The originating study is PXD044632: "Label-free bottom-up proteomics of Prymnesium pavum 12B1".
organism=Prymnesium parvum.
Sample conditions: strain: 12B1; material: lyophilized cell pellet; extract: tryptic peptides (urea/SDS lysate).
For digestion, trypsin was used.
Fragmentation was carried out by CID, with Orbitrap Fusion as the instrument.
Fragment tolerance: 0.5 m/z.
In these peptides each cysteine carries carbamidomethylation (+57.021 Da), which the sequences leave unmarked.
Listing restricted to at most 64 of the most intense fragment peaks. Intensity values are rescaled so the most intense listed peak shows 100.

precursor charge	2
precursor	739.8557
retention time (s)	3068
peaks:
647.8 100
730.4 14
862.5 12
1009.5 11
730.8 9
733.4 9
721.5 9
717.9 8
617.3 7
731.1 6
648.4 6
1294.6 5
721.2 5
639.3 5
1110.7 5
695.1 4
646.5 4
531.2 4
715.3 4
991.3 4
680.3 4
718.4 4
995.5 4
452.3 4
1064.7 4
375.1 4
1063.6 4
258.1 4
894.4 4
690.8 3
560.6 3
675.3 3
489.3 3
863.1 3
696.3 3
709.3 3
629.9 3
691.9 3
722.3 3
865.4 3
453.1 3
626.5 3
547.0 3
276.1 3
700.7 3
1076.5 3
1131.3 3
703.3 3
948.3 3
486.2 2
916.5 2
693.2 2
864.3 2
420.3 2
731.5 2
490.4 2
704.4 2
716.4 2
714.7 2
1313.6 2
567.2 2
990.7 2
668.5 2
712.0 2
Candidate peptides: {"ALPSTFESDQGAQK": "99%"}
Monoisotopic mass: 1477.7049 Da | Precursor mass error: -5.4 ppm | Intensity explained: 51% | Cleavages seen: 8 of 13 | Organism: Prymnesium parvum | Residues whose order the peaks leave open: A1-L2, P3-S4, G11-K14
Ions assigned:
647.8: y12++
730.4: precursor-H2O++
862.5: y8
1009.5: y9
733.4: y7
617.3: b6
1294.6: y12
1110.7: y10
646.5: y6
531.2: y5
715.3: y7-H2O
452.3: b5-H2O
1076.5: b10
948.3: b9